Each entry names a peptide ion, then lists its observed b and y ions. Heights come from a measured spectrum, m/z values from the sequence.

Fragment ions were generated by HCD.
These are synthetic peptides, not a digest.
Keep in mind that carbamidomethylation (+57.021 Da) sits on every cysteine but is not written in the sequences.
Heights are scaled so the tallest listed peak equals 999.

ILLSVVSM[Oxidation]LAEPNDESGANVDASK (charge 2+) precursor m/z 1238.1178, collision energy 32
(1850.807,60) = y18+
(1763.775,20) = y17+
(1616.740,90) = y16+
(1503.656,220) = y15+
(1432.619,140) = y14+
(1303.576,999) = y13+
(1206.523,70) = y12+
(1092.480,70) = y11+
(1043.617,50) = b10+
(977.453,150) = y10+
(972.580,50) = b9+
(859.496,70) = b8+
(848.411,170) = y9+
(761.379,160) = y8+
(704.357,90) = y7+
(652.292,20) = y13++
(633.320,210) = y6+
(625.428,90) = b6+
(526.360,110) = b5+
(519.277,80) = y5+
(427.292,60) = b4+
(420.209,250) = y4+
(340.259,80) = b3+
(305.182,100) = y3+
(234.145,90) = y2+
(227.175,260) = b2+
(147.113,40) = y1+

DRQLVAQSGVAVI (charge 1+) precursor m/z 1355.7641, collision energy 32
(1240.737,999) = y12+
(1224.670,140) = b12+
(1125.601,50) = b11+
(1054.564,50) = b10+
(955.496,40) = b9+
(898.474,40) = b8+
(811.442,60) = b7+
(683.383,50) = b6+
(673.388,20) = y7+
(612.346,60) = b5+
(513.278,30) = b4+
(400.194,60) = b3+
(272.135,70) = b2+

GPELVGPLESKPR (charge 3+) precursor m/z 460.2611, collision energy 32
(982.568,50) = y9+
(883.500,280) = y8+
(826.478,120) = y7+
(729.425,170) = y6+
(616.341,430) = y5+
(612.851,40) = y11++
(553.298,40) = b6+
(548.330,90) = y10++
(496.277,60) = b5+
(491.788,330) = y9++
(487.299,410) = y4+
(442.253,999) = y8++
(413.743,509) = y7++
(400.267,60) = y3+
(397.208,120) = b4+
(365.216,40) = y6++
(308.674,10) = y5++
(284.124,400) = b3+
(272.172,170) = y2+
(244.153,30) = y4++
(175.119,30) = y1+
(155.081,529) = b2+

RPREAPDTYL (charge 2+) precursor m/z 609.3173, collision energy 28
(1061.526,50) = y9+
(964.473,40) = y8+
(822.422,20) = b7+
(679.330,30) = y6+
(610.342,40) = b5+
(608.293,50) = y5+
(543.770,120) = b9++
(539.305,30) = b4+
(462.238,70) = b8++
(411.714,999) = b7++
(410.262,40) = b3+
(295.165,50) = y2+
(254.161,50) = b2+
(132.102,20) = y1+

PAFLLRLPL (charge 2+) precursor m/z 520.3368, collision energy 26
(942.614,440) = y8+
(871.576,999) = y7+
(811.519,270) = b7+
(724.508,360) = y6+
(698.435,90) = b6+
(611.424,390) = y5+
(542.334,30) = b5+
(498.340,120) = y4+
(454.789,40) = b8++
(436.292,30) = y7++
(429.250,130) = b4+
(406.263,80) = b7++
(349.721,20) = b6++
(342.239,60) = y3+
(316.166,260) = b3+
(229.155,290) = y2+
(169.097,569) = b2+
(132.102,40) = y1+

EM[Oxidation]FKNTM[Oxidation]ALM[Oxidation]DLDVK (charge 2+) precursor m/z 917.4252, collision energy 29
(1687.738,30) = b14+
(1588.669,110) = b13+
(1557.765,50) = y13+
(1410.697,50) = y12+
(1360.558,50) = b11+
(1282.602,280) = y11+
(1168.559,170) = y10+
(1098.496,70) = b9+
(1067.511,70) = y9+
(920.476,150) = y8+
(914.375,60) = b7+
(852.904,60) = y14++
(849.439,100) = y7+
(794.838,110) = b13++
(779.386,250) = y13++
(767.339,30) = b6+
(736.355,170) = y6+
(705.852,120) = y12++
(680.783,70) = b11++
(666.292,110) = b5+
(589.319,200) = y5+
(474.292,330) = y4+
(424.154,100) = b3+
(361.208,300) = y3+
(277.085,310) = b2+
(246.181,999) = y2+
(147.113,420) = y1+

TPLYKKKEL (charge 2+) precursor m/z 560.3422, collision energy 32
(1018.630,49) = y8+
(921.577,280) = y7+
(859.540,49) = b7+
(808.493,439) = y6+
(731.445,49) = b6+
(645.429,219) = y5+
(603.350,49) = b5+
(517.334,183) = y4+
(509.818,999) = y8++
(494.795,256) = b8++
(475.255,49) = b4+
(461.292,183) = y7++
(430.274,49) = b7++
(404.750,97) = y6++
(389.239,134) = y3+
(312.192,171) = b3+
(261.145,24) = y2+
(199.108,219) = b2+
(132.102,24) = y1+

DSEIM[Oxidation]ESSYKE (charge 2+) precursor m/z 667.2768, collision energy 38
(1131.487,14) = y9+
(1002.445,69) = y8+
(889.361,236) = y7+
(742.325,208) = y6+
(613.283,305) = y5+
(592.228,28) = b5+
(526.251,194) = y4+
(445.193,125) = b4+
(439.219,236) = y3+
(332.109,513) = b3+
(276.155,999) = y2+
(203.066,458) = b2+
(148.060,194) = y1+

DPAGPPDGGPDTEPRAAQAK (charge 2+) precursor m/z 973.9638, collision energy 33
(1663.803,20) = y17+
(1606.782,40) = y16+
(1509.729,130) = y15+
(1412.676,30) = y14+
(1297.650,220) = y13+
(1240.628,60) = y12+
(1206.491,20) = b13+
(1183.607,100) = y11+
(976.401,40) = b11+
(971.527,190) = y9+
(916.450,669) = y19++
(900.911,30) = b19++
(870.479,40) = y8+
(867.924,110) = y18++
(865.392,20) = b18++
(861.374,20) = b10+
(832.405,500) = y17++
(803.895,999) = y16++
(764.321,40) = b9+
(755.368,80) = y15++
(741.437,280) = y7+
(707.299,30) = b8+
(706.842,20) = y14++
(650.278,70) = b7+
(649.328,80) = y13++
(535.251,50) = b6+
(488.283,10) = y5+
(438.198,90) = b5+
(417.246,20) = y4+
(346.208,20) = y3+
(341.146,110) = b4+
(284.124,60) = b3+
(218.150,20) = y2+
(213.087,60) = b2+